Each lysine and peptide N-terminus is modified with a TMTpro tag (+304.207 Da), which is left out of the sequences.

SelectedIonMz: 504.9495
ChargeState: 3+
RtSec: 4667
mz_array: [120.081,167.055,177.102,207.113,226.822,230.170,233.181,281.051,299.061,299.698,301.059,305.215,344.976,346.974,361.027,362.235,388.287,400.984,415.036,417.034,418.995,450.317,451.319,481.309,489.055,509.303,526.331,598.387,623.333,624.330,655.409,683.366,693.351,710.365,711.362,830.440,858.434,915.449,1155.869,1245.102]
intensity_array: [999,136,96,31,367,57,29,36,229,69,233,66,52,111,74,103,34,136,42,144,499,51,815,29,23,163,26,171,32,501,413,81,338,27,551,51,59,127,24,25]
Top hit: GFDSFGFK (99%)
Molecular formula: C60[13C]14H107N11[15N]4O18 | Share of listed intensity explained: 64% | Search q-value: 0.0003 | Source protein: Alginate export domain-containing protein (Bd3348, Q6MI29) | Position in protein: 262-269 | Precursor neutral mass: 1511.827 Da | Order taken from the database: none
Annotation: 120.081 (Imm-F), 451.319 (y1), 711.362 (b4), 624.330 (b3), 655.409 (y3), 693.351 (b4-18), 598.387 (y2), 509.303 (b2), 915.449 (b6), 362.235 (b1), 683.366 (a4), 299.698 (y2^2), 305.215 (cleaved tag), 858.434 (b5), 830.440 (a5), 481.309 (a2)

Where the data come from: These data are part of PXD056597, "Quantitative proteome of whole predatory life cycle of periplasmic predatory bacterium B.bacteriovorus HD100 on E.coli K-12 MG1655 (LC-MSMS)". Taxon: Bdellovibrio bacteriovorus HD100. Conditions of this sample: strain: HD100 and K-12 MG1655; material: cell pellet; genotype: wild type; medium: Ca/HEPES buffer. Proteins were proteolysed with trypsin. Run on Orbitrap Fusion Lumos.